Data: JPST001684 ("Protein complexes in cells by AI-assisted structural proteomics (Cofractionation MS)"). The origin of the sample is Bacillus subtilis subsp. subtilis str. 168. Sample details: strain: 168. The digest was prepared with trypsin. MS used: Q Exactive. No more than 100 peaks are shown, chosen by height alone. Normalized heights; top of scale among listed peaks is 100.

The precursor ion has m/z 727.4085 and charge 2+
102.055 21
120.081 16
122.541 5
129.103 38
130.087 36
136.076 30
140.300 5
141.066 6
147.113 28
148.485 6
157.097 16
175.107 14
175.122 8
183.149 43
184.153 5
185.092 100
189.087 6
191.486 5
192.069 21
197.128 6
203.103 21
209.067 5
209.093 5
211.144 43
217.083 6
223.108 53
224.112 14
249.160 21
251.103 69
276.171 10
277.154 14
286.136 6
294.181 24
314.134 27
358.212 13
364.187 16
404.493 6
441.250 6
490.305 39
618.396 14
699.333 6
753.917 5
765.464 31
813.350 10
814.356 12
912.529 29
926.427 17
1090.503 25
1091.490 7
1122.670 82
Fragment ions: 102.055 E immonium, 120.081 F immonium, 129.103 y1-H2O, 130.087 y1-NH3, 147.113 y1, 175.107 a2, 183.149 int PL-CO, 184.153 int PL-CO isotope, 185.092 b2-H2O, 197.128 int PV, 203.103 b2, 211.144 int PL, 276.171 y2-H2O, 277.154 y2-NH3, 294.181 y2, 314.134 b3-H2O, 358.212 int PLF, 490.305 y4, 618.396 y5, 765.464 y6, 912.529 y7, 1122.670 y9
Leading candidate: TTEPLFFKPVFK
Confidence: 99%
Alternatives: none
Molecular formula: C73H108N14O17; Monoisotopic mass: 1452.8017 Da; Error: +0.5 ppm; Intensity explained: 62%; Bonds covered: 8 of 11; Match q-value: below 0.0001; Species: Bacillus subtilis; Order not fixed by the main ion series: P4-L5, P9-V10